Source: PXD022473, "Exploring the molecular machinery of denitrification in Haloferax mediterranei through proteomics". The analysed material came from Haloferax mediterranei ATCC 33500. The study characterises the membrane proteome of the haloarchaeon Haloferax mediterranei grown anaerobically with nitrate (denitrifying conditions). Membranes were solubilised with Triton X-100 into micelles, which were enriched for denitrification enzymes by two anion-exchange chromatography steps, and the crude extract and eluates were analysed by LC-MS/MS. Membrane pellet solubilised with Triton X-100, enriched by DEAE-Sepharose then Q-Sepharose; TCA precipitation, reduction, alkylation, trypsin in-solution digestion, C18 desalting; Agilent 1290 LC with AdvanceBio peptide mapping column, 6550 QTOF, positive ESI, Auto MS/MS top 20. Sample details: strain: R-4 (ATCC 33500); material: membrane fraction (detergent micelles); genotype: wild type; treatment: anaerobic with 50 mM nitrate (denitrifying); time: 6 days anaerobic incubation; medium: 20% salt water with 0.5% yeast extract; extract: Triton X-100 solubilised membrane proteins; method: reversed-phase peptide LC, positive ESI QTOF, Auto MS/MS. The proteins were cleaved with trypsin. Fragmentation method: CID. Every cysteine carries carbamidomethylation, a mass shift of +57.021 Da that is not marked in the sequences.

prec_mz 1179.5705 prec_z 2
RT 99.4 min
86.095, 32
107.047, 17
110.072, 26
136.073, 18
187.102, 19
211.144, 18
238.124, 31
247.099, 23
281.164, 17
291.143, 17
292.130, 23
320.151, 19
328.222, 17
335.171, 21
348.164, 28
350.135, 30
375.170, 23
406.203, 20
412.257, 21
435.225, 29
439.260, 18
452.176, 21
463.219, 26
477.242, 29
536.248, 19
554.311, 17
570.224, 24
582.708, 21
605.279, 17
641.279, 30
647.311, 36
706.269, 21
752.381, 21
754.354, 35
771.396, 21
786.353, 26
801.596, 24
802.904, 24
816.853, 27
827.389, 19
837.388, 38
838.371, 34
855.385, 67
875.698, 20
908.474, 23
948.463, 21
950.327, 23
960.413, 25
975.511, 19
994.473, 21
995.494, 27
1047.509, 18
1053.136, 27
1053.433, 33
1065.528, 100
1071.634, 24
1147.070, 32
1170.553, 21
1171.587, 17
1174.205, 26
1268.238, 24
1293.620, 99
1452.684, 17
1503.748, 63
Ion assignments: 1065.528 is b10, 1293.620 is y13, 855.385 is b8, 1503.748 is y15, 837.388 is b8-H2O, 647.311 is y13 2+, 754.354 is b7, 86.095 is immonium L/I, 350.135 is b3, 435.225 is a4, 477.242 is y5, 463.219 is b4, 802.904 is y16 2+, 292.130 is internal SGF, 948.463 is y19 2+, 752.381 is y15 2+, 1170.553 is parent-H2O 2+, 406.203 is y4, 827.389 is a8, 136.073 is immonium Y, 1047.509 is b10-H2O
Best hit: YDAISGFTPIPAMSPVSFASGSR
How sure: 0.90
Modifications: none | Theoretical neutral mass: 2357.1362 Da | Taxon: Haloferax mediterranei | Neutral mass: 2357.126 Da | Residues the ladder does not order: Y1-A3, S5-F7, P9-I10, P11-F18, S20-R23